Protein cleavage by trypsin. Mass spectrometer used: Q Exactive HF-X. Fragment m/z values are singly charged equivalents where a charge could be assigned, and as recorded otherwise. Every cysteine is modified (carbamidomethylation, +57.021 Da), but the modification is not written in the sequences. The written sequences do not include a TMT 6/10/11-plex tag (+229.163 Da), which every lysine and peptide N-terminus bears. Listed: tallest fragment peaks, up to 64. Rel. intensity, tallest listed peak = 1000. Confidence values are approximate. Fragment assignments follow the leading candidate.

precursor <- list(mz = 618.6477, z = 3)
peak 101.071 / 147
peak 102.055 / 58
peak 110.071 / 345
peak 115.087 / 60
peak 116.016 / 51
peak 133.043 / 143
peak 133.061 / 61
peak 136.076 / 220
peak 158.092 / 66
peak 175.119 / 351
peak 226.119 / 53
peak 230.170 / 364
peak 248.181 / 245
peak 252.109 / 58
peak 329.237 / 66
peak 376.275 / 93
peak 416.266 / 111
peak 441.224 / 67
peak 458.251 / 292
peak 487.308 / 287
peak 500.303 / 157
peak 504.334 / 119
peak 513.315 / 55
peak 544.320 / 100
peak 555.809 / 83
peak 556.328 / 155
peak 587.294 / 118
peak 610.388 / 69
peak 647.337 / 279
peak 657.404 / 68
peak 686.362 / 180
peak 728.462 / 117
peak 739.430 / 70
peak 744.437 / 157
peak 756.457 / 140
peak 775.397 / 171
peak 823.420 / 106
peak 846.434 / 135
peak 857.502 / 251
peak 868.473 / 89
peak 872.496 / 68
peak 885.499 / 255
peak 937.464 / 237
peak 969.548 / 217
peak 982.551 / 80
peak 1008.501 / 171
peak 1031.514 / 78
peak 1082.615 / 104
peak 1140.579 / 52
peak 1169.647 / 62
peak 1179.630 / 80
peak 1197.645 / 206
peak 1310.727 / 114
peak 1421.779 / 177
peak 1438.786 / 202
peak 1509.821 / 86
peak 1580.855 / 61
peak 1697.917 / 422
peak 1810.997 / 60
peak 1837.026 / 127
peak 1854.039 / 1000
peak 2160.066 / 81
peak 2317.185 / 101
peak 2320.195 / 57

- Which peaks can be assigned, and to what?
  175.119  y1
458.251  y3
587.294  y4
686.362  y5
823.420  y6
937.464  y8
1008.501  y9
329.237  b1
487.308  b3
647.337  b4
775.397  b5
846.434  b6
1031.514  b9
158.092  y1-NH3
441.224  y3-NH3
252.109  GGH internal
101.071  immonium Q
102.055  immonium E
110.071  immonium H
133.043  immonium C(cam)
230.170  whole tag

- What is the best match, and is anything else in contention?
  1. VSACQAAGGHVEPWR | high

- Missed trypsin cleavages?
  No, none.

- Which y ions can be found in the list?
  y1, y3, y4, y5, y6, y8 and y9.

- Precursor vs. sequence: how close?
  Compared with the calculated m/z (618.6475), the error amounts to +0.4 ppm.

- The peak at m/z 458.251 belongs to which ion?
  Ion: y3. m/z: 458.251. Corresponds to the last 3 residues (PWR), charge 1+.